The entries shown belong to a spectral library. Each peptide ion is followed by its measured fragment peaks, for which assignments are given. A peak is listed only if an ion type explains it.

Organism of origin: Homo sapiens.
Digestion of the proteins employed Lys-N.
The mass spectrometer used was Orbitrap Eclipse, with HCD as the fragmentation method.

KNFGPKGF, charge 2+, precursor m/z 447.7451
120.081(100) Imm-F
166.086(77) y1
223.107(60) y2
226.118(35) b2-NH3
283.177(42) internal-GPK
340.196(32) internal-GPKG
351.204(34) y3
365.206(29) b7²⁺
390.212(22) b3
439.233(38) p-NH3²⁺
505.278(100) y5
652.347(69) y6
654.367(50) b6-H2O
672.384(43) b6
749.364(35) y7-NH3
Match probability: 0.99